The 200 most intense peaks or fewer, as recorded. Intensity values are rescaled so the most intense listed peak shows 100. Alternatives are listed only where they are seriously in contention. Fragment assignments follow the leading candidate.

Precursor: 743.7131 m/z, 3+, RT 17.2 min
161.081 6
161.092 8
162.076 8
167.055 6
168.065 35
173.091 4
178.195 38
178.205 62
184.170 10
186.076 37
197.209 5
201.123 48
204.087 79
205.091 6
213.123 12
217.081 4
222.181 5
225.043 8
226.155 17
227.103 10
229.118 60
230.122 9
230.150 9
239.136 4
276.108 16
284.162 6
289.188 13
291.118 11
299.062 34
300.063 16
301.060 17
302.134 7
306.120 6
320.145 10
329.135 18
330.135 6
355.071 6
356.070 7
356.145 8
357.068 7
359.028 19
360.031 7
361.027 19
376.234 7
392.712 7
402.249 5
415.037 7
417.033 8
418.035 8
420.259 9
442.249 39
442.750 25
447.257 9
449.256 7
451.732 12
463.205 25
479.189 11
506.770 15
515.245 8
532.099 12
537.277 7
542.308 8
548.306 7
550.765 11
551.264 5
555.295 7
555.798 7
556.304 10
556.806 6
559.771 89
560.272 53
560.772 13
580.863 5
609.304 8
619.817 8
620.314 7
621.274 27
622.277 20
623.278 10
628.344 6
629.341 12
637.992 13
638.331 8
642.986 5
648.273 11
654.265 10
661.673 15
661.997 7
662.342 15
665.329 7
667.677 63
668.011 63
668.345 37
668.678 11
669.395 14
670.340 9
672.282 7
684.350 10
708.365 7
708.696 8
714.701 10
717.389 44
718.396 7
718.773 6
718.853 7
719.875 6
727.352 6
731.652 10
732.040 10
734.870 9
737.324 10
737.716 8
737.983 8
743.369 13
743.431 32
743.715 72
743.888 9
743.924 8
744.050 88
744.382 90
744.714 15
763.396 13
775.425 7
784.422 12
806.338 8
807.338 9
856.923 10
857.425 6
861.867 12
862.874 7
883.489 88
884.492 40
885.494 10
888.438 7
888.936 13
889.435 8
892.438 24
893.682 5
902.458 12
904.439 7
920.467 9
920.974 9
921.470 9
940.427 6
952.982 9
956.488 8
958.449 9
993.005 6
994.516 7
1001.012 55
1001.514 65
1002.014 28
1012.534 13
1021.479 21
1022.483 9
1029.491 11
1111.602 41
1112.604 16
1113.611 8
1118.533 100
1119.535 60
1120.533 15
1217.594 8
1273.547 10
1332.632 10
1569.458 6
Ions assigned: 1118.533 = y_11, 744.382 = precursor^3+ 2nd isotope, 559.771 = y_11^2+, 744.050 = precursor^3+ isotope, 743.715 = precursor^3+, 1001.514 = y_19^2+ isotope, 668.011 = y_19^3+ isotope, 667.677 = y_19^3+, 229.118 = b_2, 1119.535 = y_11 isotope, 1001.012 = y_19^2+, 560.272 = y_11^2+ isotope, 201.123 = a_2, 1111.602 = b_10, 668.345 = y_19^3+ 2nd isotope, 1002.014 = y_19^2+ 2nd isotope, 892.438 = y_9, 1021.479 = y_10, 1112.604 = b_10 isotope, 744.714 = precursor^3+ 3rd isotope, 662.342 = y_7, 1120.533 = y_11 2nd isotope, 506.770 = b_9^2+, 669.395 = int. PKTDKV, 1012.534 = b_9, 289.188 = y_3, 560.772 = y_11^2+ 2nd isotope, 763.396 = y_8, 888.936 = y_17^2+ isotope, 668.678 = y_19^3+ 3rd isotope, 550.765 = y_11-H2O^2+, 556.304 = b_10^2+, 1332.632 = y_13, 670.340 = b_6, 447.257 = y_5, 1022.483 = y_10 isotope, 230.122 = b_2 isotope, 889.435 = y_17^2+ 2nd isotope, 737.716 = precursor-H2O^3+, 356.145 = int. PEE, 609.304 = y_12^2+, 1217.594 = y_12, 1113.611 = b_10 2nd isotope, 161.092 = y_2, 449.256 = b_8^2+, 994.516 = b_9-H2O, 548.306 = y_6, 672.282 = int. PEETNT, 888.438 = y_17^2+, 556.806 = b_10^2+ isotope, 551.264 = y_11-H2O^2+ isotope
Rank 1: VEPKTDKVDVPEETNTGTKAA - 99%
Molecular formula: C94H157N25O37
Monoisotopic mass: 2228.1172 Da
Precursor error: +0.1 ppm
Intensity explained: 48%
Bond coverage: 14 of 20

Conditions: The material is from Physcomitrium patens. Sample details: material: gametophore; extract: endogenous peptides. The peptides went into the measurement without being digested by a protease. Precursors were fragmented using HCD; instrument: Q Exactive HF.